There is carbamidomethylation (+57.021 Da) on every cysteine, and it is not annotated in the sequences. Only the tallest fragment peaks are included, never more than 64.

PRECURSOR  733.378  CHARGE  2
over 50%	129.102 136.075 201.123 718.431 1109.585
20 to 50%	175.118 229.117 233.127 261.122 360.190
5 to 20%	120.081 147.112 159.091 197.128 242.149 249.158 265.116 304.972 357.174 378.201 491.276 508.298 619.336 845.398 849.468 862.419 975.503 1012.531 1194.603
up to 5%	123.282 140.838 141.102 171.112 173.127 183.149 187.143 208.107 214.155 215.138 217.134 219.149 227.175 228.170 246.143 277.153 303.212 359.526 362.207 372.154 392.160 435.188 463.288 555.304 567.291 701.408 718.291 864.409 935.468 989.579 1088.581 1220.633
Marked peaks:
175.118 y1 +R
508.298 y4 +PHV
718.431 y6 +PL
849.468 y7 +M
1012.531 y8 +Y
1109.585 y9 +P
555.304 y9++
619.336 y10++ +Q
229.117 b2 +DL
357.174 b3 +Q
845.398 b7
491.276 y4-NH3
701.408 y6-NH3
1220.633 y10-NH3
201.123 a2
214.155 internal LQ-CO
233.127 internal PY-CO
242.149 internal LQ
261.122 internal PY
392.160 internal PYM
136.075 Imm-Y
Top candidate: DLQPYMPLPHVR (firm)
Modifications: none
Bonds covered: 8 of 11
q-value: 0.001
From protein: Inner nuclear membrane protein Man1 (Lemd3, Q9WU40)
Location: 699-710
Organism: Mus musculus
Measured neutral mass: 1464.741 Da
Order not fixed by the main ion series: D1-L2, P9-V11

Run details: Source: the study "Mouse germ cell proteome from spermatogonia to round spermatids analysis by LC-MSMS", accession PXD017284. The specimen is from Mus musculus. Proteomic profiling of mouse male germ cells isolated at nine sub-stages of spermatogenesis, from spermatogonia through meiosis to round spermatids. Each sample's peptides were split into five high-pH fractions and each fraction was analysed three times. Sample conditions: material: male germ cells; fraction: fraction 4. The protein sample was treated with trypsin for digestion. Instrument used: Q Exactive HF. Fragmentation used: HCD.